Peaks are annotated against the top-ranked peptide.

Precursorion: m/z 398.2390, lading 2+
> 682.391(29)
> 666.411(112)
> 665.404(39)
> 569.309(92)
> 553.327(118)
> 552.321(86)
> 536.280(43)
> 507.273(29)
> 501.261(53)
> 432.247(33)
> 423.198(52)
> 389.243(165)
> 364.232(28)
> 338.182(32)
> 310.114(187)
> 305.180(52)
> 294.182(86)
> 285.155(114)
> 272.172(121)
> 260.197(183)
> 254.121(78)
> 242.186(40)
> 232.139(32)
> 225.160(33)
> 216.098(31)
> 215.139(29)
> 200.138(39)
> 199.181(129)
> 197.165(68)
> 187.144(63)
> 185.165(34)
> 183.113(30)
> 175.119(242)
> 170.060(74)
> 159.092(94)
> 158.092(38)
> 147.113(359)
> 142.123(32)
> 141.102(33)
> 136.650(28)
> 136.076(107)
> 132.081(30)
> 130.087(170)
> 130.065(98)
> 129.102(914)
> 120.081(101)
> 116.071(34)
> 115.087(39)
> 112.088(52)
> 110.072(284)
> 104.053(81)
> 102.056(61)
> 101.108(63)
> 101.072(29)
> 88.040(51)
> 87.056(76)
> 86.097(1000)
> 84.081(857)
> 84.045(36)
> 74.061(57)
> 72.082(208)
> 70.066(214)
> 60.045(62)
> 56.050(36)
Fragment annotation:
- 147.113: y1
- 260.197: y2
- 432.247: y4
- 569.309: y5
- 285.155: y5^2+
- 682.391: y6
- 364.232: b3
- 536.280: b5
- 129.102: y1-H2O
- 130.087: y1-NH3
- 242.186: y2-H2O
- 199.181: a2
- 310.114: HGD internal
- 423.198: LHGD internal
- 84.081: immonium K-NH3
- 86.097: immonium L/I
- 88.040: immonium D
- 101.108: immonium K
- 110.072: immonium H
Leading candidate: LLHGDIK (40%) / LIHGDIK (40%) / IIHGDIK (15%)
Measured neutral mass: 794.463 Da

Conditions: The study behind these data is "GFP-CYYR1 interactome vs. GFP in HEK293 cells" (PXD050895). The sample was taken from Homo sapiens. Digestion was done with trypsin. Run on Q Exactive HF-X, fragmented with HCD.